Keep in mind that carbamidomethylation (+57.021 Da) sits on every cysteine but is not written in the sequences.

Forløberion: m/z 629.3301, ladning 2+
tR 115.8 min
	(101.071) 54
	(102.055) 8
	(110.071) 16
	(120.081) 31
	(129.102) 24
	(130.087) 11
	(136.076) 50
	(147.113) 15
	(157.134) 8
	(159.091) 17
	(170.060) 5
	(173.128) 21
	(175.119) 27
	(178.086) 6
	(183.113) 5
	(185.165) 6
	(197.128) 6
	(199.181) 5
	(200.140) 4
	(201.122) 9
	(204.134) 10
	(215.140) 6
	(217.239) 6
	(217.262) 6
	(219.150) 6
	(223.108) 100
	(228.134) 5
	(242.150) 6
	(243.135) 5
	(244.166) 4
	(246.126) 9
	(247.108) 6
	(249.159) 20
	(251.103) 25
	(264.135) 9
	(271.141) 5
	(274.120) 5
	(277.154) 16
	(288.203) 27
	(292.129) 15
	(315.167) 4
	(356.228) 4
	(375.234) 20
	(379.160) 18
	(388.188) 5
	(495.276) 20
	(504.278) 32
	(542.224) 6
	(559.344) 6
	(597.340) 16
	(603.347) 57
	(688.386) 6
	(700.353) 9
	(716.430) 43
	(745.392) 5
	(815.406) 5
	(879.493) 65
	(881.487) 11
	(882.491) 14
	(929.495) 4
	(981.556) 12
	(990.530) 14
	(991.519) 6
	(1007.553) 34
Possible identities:
- SYQYLVESIR (99%)
Mods: none
Precursor error: +4.4 ppm
From protein: 2-methoxy-6-polyprenyl-1,4-benzoquinol methylase, mitochondrial (COQ5, Q5HYK3)
Protein positions: 280-289
Precursor neutral mass: 1256.646 Da
Residues whose order the peaks leave open: S1-Y2
Ion assignments:
mz,ion
101.071,Imm-Q
102.055,Imm-E
136.076,Imm-Y
173.128,internal SI-CO
175.119,y1
183.113,internal SI-H2O
201.122,internal SI
223.108,a2
249.159,internal YL-CO
251.103,b2
264.135,internal YQ-CO
277.154,internal YL
288.203,y2
292.129,internal YQ
375.234,y3
379.160,b3
495.276,y8-H2O++
504.278,y4
542.224,b4
603.347,y5
716.430,y6
879.493,y7
990.530,y8-NH3
1007.553,y8

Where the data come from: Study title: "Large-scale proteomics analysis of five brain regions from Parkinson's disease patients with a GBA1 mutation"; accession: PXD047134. Sample origin: Homo sapiens. Conditions of this sample: material: brain tissue; clinical group: idiopathic Parkinson's disease. Peptides were generated by digestion with trypsin. Instrument: Q Exactive HF; fragmentation: HCD.